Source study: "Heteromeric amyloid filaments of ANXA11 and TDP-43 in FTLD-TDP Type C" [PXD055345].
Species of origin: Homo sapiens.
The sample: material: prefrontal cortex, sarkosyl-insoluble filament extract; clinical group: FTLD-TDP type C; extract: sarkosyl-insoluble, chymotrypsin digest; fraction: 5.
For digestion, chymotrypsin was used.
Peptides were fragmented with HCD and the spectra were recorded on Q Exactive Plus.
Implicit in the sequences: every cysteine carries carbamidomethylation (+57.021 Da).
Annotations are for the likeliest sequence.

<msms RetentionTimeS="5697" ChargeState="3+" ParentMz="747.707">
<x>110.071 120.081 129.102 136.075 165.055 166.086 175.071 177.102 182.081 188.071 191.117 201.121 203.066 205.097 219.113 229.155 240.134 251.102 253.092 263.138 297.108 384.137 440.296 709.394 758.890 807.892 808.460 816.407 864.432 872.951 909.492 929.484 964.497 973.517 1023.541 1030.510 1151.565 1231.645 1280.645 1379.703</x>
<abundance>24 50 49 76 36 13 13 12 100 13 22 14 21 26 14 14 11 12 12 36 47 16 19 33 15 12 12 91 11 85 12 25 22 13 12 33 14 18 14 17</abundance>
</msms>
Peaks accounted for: 182.081 -> y(1)+, 297.108 -> y(2)+, 384.137 -> y(3)+, 440.296 -> b(4)+, 709.394 -> b(7)+, 808.460 -> b(8)+, 909.492 -> b(9)+, 1023.541 -> b(10)+, 1280.645 -> b(12)+, 1379.703 -> b(13)+, 758.890 -> b(14)++, 816.407 -> b(15)++, 872.951 -> b(16)++, 929.484 -> b(17)++, 1030.510 -> b(19)++, 807.892 -> b(15)-NH3++, 864.432 -> b(16)-NH3++, 964.497 -> b(18)-NH3++, 175.071 -> int SD-CO, 201.121 -> int VT, 203.066 -> int SD, 253.092 -> int HD, 110.071 -> imm H, 136.075 -> imm Y
Rank 1: IRGLPGDVTNQEVHDLLSDY, 0.99
Elemental formula: C97H153N27O34 | Calculated monoisotopic mass: 2240.1073 Da | Share of listed intensity explained: 68% | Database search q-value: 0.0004 | From protein: Ribonucleoprotein PTB-binding 1 (RAVER1, Q8IY67) | Taxon: Homo sapiens | Observed mass: 2240.099 Da | Residues the ladder does not order: I1-L4, P5-D7, Q11-E12